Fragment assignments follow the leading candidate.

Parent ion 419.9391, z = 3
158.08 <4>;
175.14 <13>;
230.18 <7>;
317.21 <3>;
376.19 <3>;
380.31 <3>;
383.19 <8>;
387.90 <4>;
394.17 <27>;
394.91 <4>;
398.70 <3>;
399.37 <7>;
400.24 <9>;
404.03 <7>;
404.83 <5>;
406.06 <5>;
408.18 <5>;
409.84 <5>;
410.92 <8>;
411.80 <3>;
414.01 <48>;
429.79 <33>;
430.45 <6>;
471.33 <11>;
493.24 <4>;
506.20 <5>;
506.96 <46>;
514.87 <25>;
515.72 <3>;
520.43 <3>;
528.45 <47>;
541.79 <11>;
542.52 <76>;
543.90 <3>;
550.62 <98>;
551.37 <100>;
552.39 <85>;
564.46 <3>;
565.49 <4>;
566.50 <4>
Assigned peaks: 175.14 = y1, 400.24 = y4, 317.21 = b1, 394.17 = b3 2+, 429.79 = b4 2+, 506.96 = b6 2+, 542.52 = b7 2+, 471.33 = y5 or y7 2+, 414.01 = prec-H2O 3+
Putative peptide: (+229.16)-SLK(+229.16)APGAR
Confidence: very high
Modifications: a TMT 6/10/11-plex tag on the N-terminus and a TMT 6/10/11-plex tag on K3
Chemical formula: C50[13C]8H102N14[15N]2O14
Mass error: -1.3 ppm
Share of listed intensity explained: 36%
Backbone bonds with an ion: 5 of 7
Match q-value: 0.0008
Protein's organism: Homo sapiens
Residues the ladder does not order: L2-K3, P5-G6

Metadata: Species: Homo sapiens. Experimental condition: fraction: 18. The digesting enzyme was trypsin. Fragmentation by CID; spectra measured on Orbitrap Fusion Lumos. Low-resolution MS/MS; allow 0.5 m/z on fragment masses.